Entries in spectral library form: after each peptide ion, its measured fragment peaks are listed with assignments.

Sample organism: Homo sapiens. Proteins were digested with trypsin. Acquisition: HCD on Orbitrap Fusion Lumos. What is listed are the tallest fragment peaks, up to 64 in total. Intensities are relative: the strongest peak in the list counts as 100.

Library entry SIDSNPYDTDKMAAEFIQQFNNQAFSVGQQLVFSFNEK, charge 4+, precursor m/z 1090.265
#1 (159.113) 5
#2 (173.128) 28 = a2+
#3 (178.242) 19
#4 (186.087) 8 = internal GQ
#5 (201.123) 11 = b2+
#6 (240.098) 6
#7 (242.150) 6 = internal IQ
#8 (257.124) 10 = internal QQ
#9 (276.155) 7 = y2+
#10 (297.119) 5
#11 (314.146) 13 = internal NQA
#12 (316.150) 14 = b3+
#13 (317.109) 6 = internal DSN
#14 (373.172) 7 = y3-NH3+
#15 (390.198) 24 = y3+
#16 (427.230) 6 = internal GQQL
#17 (499.214) 12 = b5-H2O+
#18 (504.220) 8 = internal QFNN
#19 (517.225) 11 = b5+
#20 (537.266) 24 = y4+
#21 (547.287) 6 = y9-H2O++
#22 (575.257) 5
#23 (592.224) 6 = internal PYDTD
#24 (615.251) 8
#25 (624.298) 57 = y5+
#26 (632.278) 5
#27 (686.288) 6
#28 (720.319) 6 = internal PYDTDK
#29 (743.310) 6
#30 (771.366) 100 = y6+
#31 (814.347) 9
#32 (819.851) 8 = b15++
#33 (870.435) 63 = y7+
#34 (884.380) 5 = b16-H2O++
#35 (893.383) 10 = b16++
#36 (922.396) 6
#37 (983.518) 46 = y8+
#38 (993.430) 8
#39 (1077.985) 6 = b19++
#40 (1094.551) 8 = y9-NH3+
#41 (1111.576) 22 = y9+
#42 (1122.476) 13
#43 (1222.607) 6 = y10-NH3+
#44 (1239.635) 11 = y10+
#45 (1269.544) 9
#46 (1279.630) 9 = y11-NH3+
#47 (1296.656) 69 = y11+
#48 (1356.600) 5 = b24-NH3++
#49 (1365.610) 8
#50 (1367.575) 7 = b12+
#51 (1382.628) 7
#52 (1395.725) 14 = y12+
#53 (1438.609) 9 = b13+
#54 (1482.756) 22 = y13+
#55 (1509.651) 7 = b14+
#56 (1510.667) 9 = b14+ 13C
#57 (1629.823) 13 = y14+
#58 (1638.696) 10 = b15+
#59 (1700.861) 6 = y15+
#60 (1701.863) 7 = y15+ 13C
#61 (1785.762) 5 = b16+
#62 (1786.768) 7 = b16+ 13C
#63 (1898.843) 7 = b17+
#64 (1899.846) 9 = b17+ 13C
Confidence: almost certain, 99%

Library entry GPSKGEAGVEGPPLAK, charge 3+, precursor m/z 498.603
#1 (127.086) 9 = a2+
#2 (129.102) 45 = y1-H2O+
#3 (130.086) 4 = y1-NH3+
#4 (136.075) 16
#5 (147.113) 9 = y1+
#6 (155.081) 8 = b2+
#7 (157.097) 5 = internal GV
#8 (175.119) 18
#9 (178.239) 6
#10 (178.244) 10
#11 (197.164) 4
#12 (201.123) 9 = y2-NH3+
#13 (218.149) 11 = y2+
#14 (229.118) 8 = internal VE
#15 (230.077) 7
#16 (263.173) 12 = y5++
#17 (265.632) 34
#18 (266.113) 9
#19 (292.129) 5
#20 (304.161) 19
#21 (328.671) 4
#22 (331.233) 10 = y3+
#23 (335.171) 4
#24 (342.669) 4 = b8++
#25 (363.166) 6
#26 (370.208) 4 = b4+
#27 (378.205) 32
#28 (392.203) 4 = b9++
#29 (421.207) 4
#30 (428.286) 24 = y4+
#31 (433.203) 16
#32 (436.255) 9
#33 (448.255) 4
#34 (459.716) 4
#35 (476.249) 5
#36 (506.282) 9
#37 (513.229) 4
#38 (525.339) 38 = y5+
#39 (530.256) 98
#40 (550.250) 14
#41 (556.272) 7 = b6+
#42 (565.297) 5
#43 (577.329) 18
#44 (582.360) 79 = y6+
#45 (601.293) 8
#46 (605.304) 4
#47 (626.287) 24
#48 (627.308) 12 = b7+
#49 (663.333) 12
#50 (666.319) 11 = b8-H2O+
#51 (682.828) 17
#52 (684.330) 100 = b8+
#53 (693.391) 23 = y7-H2O+
#54 (705.387) 12
#55 (711.402) 87 = y7+
#56 (715.334) 6
#57 (755.401) 4 = a9+
#58 (765.386) 6 = b9-H2O+
#59 (768.413) 7
#60 (778.360) 17
#61 (783.398) 40 = b9+
#62 (813.335) 4
#63 (875.380) 6
#64 (892.402) 20
Confidence: almost certain, 99%

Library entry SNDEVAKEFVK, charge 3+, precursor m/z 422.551
#1 (120.081) 24 = F immonium
#2 (127.086) 7
#3 (129.102) 59 = y1-H2O+
#4 (130.086) 16 = y1-NH3+
#5 (136.076) 18
#6 (143.118) 15
#7 (147.113) 27 = y1+
#8 (149.173) 7
#9 (149.180) 9
#10 (149.189) 13
#11 (149.197) 22
#12 (149.205) 38
#13 (149.212) 33
#14 (149.221) 21
#15 (149.229) 11
#16 (149.237) 8
#17 (149.244) 7
#18 (159.091) 7
#19 (171.113) 19
#20 (173.128) 7
#21 (175.119) 27
#22 (178.240) 20
#23 (185.127) 9
#24 (197.128) 8 = y3++
#25 (199.107) 11
#26 (199.180) 17
#27 (201.123) 10
#28 (202.082) 8 = b2+
#29 (217.082) 7
#30 (221.128) 7
#31 (245.076) 8
#32 (246.181) 7 = y2+
#33 (251.166) 9
#34 (288.203) 8
#35 (308.680) 10
#36 (314.686) 9
#37 (323.198) 11
#38 (323.698) 100
#39 (361.216) 8 = y6++
#40 (365.222) 9
#41 (368.534) 7
#42 (372.199) 8
#43 (374.223) 9
#44 (378.204) 18
#45 (379.215) 12
#46 (400.736) 14
#47 (410.750) 12 = y7++
#48 (413.743) 18
#49 (417.246) 8
#50 (474.230) 11
#51 (522.292) 7 = y4+
#52 (532.784) 13 = y9++
#53 (545.340) 12
#54 (549.337) 8
#55 (581.292) 21 = y10-NH3++
#56 (589.806) 8 = y10++
#57 (595.319) 10
#58 (618.284) 19
#59 (628.366) 9
#60 (646.389) 26
#61 (650.387) 9 = y5+
#62 (689.335) 8
#63 (721.423) 20 = y6+
#64 (820.491) 8 = y7+
Confidence: almost certain, 99%

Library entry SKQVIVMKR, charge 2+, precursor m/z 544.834
#1 (110.071) 26
#2 (129.102) 74
#3 (130.086) 7
#4 (147.112) 11
#5 (149.144) 7
#6 (149.152) 7
#7 (149.161) 7
#8 (149.168) 8
#9 (149.175) 10
#10 (149.176) 11
#11 (149.184) 13
#12 (149.192) 24
#13 (149.199) 33
#14 (149.207) 52
#15 (149.215) 38
#16 (149.223) 28
#17 (149.231) 14
#18 (149.233) 13
#19 (149.239) 11
#20 (149.247) 10
#21 (149.254) 7
#22 (149.256) 8
#23 (149.263) 7
#24 (149.270) 6
#25 (149.300) 4
#26 (175.118) 14 = y1+
#27 (178.242) 35
#28 (198.123) 7 = b2-H2O+
#29 (216.134) 37 = b2+
#30 (223.155) 30
#31 (240.134) 5
#32 (244.165) 7
#33 (251.150) 45
#34 (275.207) 10
#35 (326.182) 10 = b3-H2O+
#36 (344.192) 21 = b3+
#37 (352.198) 4
#38 (384.223) 5
#39 (428.264) 13
#40 (428.756) 14 = y7-NH3++
#41 (430.938) 6
#42 (434.253) 11 = y3+
#43 (437.270) 16 = y7++
#44 (443.261) 11 = b4+
#45 (501.318) 8 = y8++
#46 (529.774) 6
#47 (533.322) 24 = y4+
#48 (535.784) 18
#49 (536.267) 8
#50 (536.320) 11 = precursor-NH3++
#51 (538.261) 6
#52 (556.344) 7 = b5+
#53 (646.406) 52 = y5+
#54 (655.412) 5 = b6+
#55 (685.328) 8
#56 (737.381) 5
#57 (745.474) 66 = y6+
#58 (814.372) 18
#59 (838.429) 60
#60 (856.505) 11 = y7-NH3+
#61 (873.532) 100 = y7+
#62 (942.467) 7
#63 (951.513) 25
#64 (1050.603) 9
Confidence: almost certain, 99%

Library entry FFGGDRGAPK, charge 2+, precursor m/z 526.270
#1 (120.081) 37 = F immonium
#2 (129.102) 4 = y1-H2O+
#3 (147.113) 2 = y1+
#4 (178.243) 1
#5 (226.155) 5 = y2-H2O+
#6 (244.165) 19 = y2+
#7 (267.149) 53 = a2+
#8 (295.144) 10 = b2+
#9 (352.166) 2 = b3+
#10 (372.224) 1 = y4+
#11 (379.201) 8 = y8++
#12 (379.683) 1
#13 (390.693) 2
#14 (404.690) 1 = b8++
#15 (439.219) 1
#16 (452.736) 33 = y9++
#17 (453.217) 1 = b9++
#18 (508.751) 5
#19 (514.237) 3
#20 (517.264) 2 = precursor-H2O++
#21 (517.756) 1 = precursor-NH3++
#22 (524.214) 2 = b5+
#23 (528.325) 7 = y5+
#24 (629.300) 6
#25 (643.352) 1 = y6+
#26 (661.305) 4
#27 (680.315) 1 = b6+
#28 (700.373) 6 = y7+
#29 (737.336) 1 = b7+
#30 (739.384) 8 = y8-H2O+
#31 (740.368) 5 = y8-NH3+
#32 (757.395) 100 = y8+
#33 (776.368) 2
#34 (780.378) 12 = a8+
#35 (808.373) 34 = b8+
#36 (886.452) 2 = y9-H2O+
#37 (887.436) 1 = y9-NH3+
#38 (904.463) 26 = y9+
#39 (923.436) 7
Confidence: almost certain, 99%